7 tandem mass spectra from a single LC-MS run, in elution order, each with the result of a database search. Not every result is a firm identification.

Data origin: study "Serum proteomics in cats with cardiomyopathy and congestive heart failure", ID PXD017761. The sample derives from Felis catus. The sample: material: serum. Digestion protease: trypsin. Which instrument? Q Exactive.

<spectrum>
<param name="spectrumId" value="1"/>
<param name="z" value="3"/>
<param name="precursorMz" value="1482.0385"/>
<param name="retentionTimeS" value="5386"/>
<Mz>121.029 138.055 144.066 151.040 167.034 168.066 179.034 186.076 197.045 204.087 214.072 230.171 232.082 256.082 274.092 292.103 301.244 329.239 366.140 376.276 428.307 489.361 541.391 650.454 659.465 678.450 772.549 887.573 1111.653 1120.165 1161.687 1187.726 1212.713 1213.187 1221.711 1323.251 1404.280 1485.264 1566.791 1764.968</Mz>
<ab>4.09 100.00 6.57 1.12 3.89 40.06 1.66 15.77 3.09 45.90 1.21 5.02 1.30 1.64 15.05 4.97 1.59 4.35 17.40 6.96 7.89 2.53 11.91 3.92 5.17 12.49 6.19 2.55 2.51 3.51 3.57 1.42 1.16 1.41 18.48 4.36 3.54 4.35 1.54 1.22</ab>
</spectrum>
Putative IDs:
- (+229.16)-VVLHPN(+2204.77)YSNVDIGLIK(+229.16) [0.90]
Bonds covered: 10 of 15
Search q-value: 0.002
Neutral mass: 4443.094 Da
Assigned peaks: 376.28 y(1) | 489.36 y(2) | 659.47 y(4) | 772.55 y(5) | 887.57 y(6) | 1187.73 y(9) | 329.24 b(1) | 428.31 b(2) | 541.39 b(3) | 678.45 b(4) | 301.24 a(1) | 650.45 a(4) | 138.06 oxonium HexNAc fragment | 144.07 oxonium HexNAc fragment | 168.07 oxonium HexNAc-2H2O | 186.08 oxonium HexNAc-H2O | 204.09 oxonium HexNAc | 274.09 oxonium NeuAc-H2O | 292.10 oxonium NeuAc | 366.14 oxonium HexHexNAc | 1120.17 Y0^2+ | 1221.71 Y1^2+ | 1323.25 Y2^2+ | 1404.28 Y3^2+ | 230.17 cleaved tag

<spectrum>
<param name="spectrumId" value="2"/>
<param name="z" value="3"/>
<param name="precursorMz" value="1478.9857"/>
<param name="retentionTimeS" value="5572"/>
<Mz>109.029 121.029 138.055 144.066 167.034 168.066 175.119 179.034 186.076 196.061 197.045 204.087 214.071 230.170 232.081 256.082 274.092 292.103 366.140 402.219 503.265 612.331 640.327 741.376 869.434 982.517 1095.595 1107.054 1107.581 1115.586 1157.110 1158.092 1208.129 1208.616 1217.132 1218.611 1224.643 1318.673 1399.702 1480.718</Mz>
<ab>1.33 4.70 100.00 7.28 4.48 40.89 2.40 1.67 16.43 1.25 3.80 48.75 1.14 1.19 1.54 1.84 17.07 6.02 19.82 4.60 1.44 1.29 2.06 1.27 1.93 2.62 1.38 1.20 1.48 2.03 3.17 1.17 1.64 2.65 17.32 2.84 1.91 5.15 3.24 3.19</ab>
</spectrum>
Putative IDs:
- (+229.16)-GDTHTQILEGLGFN(+2204.77)LTER [0.90]
Bonds covered: 9 of 17
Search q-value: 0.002
Organism: Felis catus
Neutral mass: 4433.935 Da
Assigned peaks: 175.12 y(1) | 402.22 b(2) | 503.27 b(3) | 640.33 b(4) | 741.38 b(5) | 869.43 b(6) | 982.52 b(7) | 1095.60 b(8) | 1224.64 b(9) | 612.33 a(4) | 138.06 oxonium HexNAc fragment | 144.07 oxonium HexNAc fragment | 168.07 oxonium HexNAc-2H2O | 186.08 oxonium HexNAc-H2O | 204.09 oxonium HexNAc | 274.09 oxonium NeuAc-H2O | 292.10 oxonium NeuAc | 366.14 oxonium HexHexNAc | 1115.59 Y0^2+ | 1217.13 Y1^2+ | 1318.67 Y2^2+ | 1399.70 Y3^2+ | 1480.72 Y4^2+ | 230.17 cleaved tag

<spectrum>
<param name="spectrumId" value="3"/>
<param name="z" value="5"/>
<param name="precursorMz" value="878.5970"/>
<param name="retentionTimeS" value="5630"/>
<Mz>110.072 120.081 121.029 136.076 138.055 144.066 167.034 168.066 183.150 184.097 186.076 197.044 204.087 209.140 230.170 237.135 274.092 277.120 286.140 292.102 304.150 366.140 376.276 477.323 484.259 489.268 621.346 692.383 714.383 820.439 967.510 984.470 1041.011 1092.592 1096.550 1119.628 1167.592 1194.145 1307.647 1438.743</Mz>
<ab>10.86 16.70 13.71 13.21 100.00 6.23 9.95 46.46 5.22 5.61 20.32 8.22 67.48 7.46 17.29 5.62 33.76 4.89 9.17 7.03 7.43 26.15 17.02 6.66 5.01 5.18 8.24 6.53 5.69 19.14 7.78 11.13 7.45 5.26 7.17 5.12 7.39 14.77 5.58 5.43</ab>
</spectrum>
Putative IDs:
- (+229.16)-VC(+57.02)PQC(+57.02)PLLAPLN(+2204.77)DTK(+229.16) [0.90]
Bonds covered: 4 of 14
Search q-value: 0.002
Organism: Felis catus
Neutral mass: 4387.949 Da
Assigned peaks: 376.28 y(1) | 477.32 y(2) | 489.27 b(2) | 714.38 b(4) | 138.06 oxonium HexNAc fragment | 144.07 oxonium HexNAc fragment | 168.07 oxonium HexNAc-2H2O | 186.08 oxonium HexNAc-H2O | 204.09 oxonium HexNAc | 274.09 oxonium NeuAc-H2O | 292.10 oxonium NeuAc | 366.14 oxonium HexHexNAc | 1092.59 Y0^2+ | 1194.15 Y1^2+ | 484.26 C(+57.02)PLL internal | 230.17 cleaved tag

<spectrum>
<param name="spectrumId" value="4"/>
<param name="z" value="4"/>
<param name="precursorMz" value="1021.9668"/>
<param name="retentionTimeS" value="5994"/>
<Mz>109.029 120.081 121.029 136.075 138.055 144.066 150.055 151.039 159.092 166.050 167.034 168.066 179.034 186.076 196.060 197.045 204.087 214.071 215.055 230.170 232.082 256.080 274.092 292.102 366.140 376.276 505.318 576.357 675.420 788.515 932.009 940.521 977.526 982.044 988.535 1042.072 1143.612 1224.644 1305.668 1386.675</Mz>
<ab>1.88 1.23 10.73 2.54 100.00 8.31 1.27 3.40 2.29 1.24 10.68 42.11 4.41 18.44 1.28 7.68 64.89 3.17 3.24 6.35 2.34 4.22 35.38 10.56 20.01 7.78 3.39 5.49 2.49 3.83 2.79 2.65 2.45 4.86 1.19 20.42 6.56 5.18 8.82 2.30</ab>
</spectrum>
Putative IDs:
- (+229.16)-GN(+2204.77)QSLFTDLVAEK(+229.16) [0.90]
Bonds covered: 6 of 12
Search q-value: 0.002
Organism: Felis catus
Neutral mass: 4083.838 Da
Assigned peaks: 376.28 y(1) | 505.32 y(2) | 576.36 y(3) | 675.42 y(4) | 788.52 y(5) | 977.53 b(7) | 138.06 oxonium HexNAc fragment | 144.07 oxonium HexNAc fragment | 168.07 oxonium HexNAc-2H2O | 186.08 oxonium HexNAc-H2O | 204.09 oxonium HexNAc | 274.09 oxonium NeuAc-H2O | 292.10 oxonium NeuAc | 366.14 oxonium HexHexNAc | 940.52 Y0^2+ | 1042.07 Y1^2+ | 1143.61 Y2^2+ | 1224.64 Y3^2+ | 1305.67 Y4^2+ | 1386.68 Y5^2+ | 120.08 F immonium | 230.17 cleaved tag

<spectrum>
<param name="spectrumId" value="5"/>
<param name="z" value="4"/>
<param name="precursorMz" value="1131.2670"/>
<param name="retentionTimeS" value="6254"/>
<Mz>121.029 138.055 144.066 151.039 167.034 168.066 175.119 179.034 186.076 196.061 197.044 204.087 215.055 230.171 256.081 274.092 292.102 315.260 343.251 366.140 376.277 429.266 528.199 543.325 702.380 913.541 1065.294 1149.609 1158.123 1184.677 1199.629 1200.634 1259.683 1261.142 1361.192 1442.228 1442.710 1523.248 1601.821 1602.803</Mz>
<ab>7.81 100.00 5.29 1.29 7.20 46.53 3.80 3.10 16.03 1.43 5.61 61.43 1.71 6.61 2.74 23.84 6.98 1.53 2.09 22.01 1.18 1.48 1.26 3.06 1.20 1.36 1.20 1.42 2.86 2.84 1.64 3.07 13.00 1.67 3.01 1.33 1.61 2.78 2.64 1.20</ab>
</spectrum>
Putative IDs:
- (+229.16)-AGALC(+57.02)LSN(+2204.77)DTGLGLSLPASLR as its M+2 isotope [0.90]
Bonds covered: 5 of 20
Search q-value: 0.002
Organism: Felis catus
Neutral mass: 4521.039 Da (M+2 peak)
Assigned peaks: 175.12 y(1) | 543.33 y(5) | 913.54 y(9) | 429.27 b(3) | 702.38 b(5) | 1442.71 b(13)-NH3 | 138.06 oxonium HexNAc fragment | 144.07 oxonium HexNAc fragment | 168.07 oxonium HexNAc-2H2O | 186.08 oxonium HexNAc-H2O | 204.09 oxonium HexNAc | 274.09 oxonium NeuAc-H2O | 292.10 oxonium NeuAc | 366.14 oxonium HexHexNAc | 1158.12 Y0^2+ | 1259.68 Y1^2+ | 1442.23 Y3^2+ | 230.17 cleaved tag

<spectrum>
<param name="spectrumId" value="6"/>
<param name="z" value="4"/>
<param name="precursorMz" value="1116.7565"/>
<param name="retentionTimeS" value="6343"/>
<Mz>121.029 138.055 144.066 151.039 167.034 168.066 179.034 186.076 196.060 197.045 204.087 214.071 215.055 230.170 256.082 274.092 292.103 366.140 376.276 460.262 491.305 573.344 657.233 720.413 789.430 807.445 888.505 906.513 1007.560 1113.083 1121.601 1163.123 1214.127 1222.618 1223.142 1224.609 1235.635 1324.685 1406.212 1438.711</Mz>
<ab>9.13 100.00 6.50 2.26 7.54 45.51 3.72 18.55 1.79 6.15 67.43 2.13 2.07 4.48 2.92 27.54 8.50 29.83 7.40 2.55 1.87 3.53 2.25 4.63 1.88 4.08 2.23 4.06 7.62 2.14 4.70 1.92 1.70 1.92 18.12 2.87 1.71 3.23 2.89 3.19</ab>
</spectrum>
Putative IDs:
- (+229.16)-ETLFSVTPGLNMTMDK(+229.16), glycosylated (about 2222 Da of glycan, composition uncertain) [0.90]
Neutral mass: 4462.997 Da
Assigned peaks: 376.28 y(1) | 491.31 y(2) | 1235.64 y(9) | 460.26 b(2) | 573.34 b(3) | 720.41 b(4) | 807.45 b(5) | 906.51 b(6) | 1007.56 b(7) | 789.43 b(5)-H2O | 888.51 b(6)-H2O | 138.06 oxonium HexNAc fragment | 144.07 oxonium HexNAc fragment | 168.07 oxonium HexNAc-2H2O | 186.08 oxonium HexNAc-H2O | 204.09 oxonium HexNAc | 274.09 oxonium NeuAc-H2O | 292.10 oxonium NeuAc | 366.14 oxonium HexHexNAc | 657.23 oxonium HexHexNAcNeuAc | 1121.60 Y0^2+ | 1223.14 Y1^2+ | 1324.69 Y2^2+ | 230.17 cleaved tag

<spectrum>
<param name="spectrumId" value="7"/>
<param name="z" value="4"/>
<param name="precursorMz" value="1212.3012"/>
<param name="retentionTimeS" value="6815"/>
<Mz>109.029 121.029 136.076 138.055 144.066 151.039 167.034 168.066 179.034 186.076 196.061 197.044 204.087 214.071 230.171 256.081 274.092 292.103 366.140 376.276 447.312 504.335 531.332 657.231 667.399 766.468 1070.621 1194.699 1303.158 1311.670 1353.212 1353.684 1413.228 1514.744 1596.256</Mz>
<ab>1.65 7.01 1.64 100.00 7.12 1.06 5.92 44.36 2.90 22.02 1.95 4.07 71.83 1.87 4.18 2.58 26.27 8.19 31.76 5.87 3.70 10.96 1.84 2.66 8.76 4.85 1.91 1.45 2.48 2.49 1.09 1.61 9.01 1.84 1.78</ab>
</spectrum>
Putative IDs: unidentified
Neutral mass: 4845.176 Da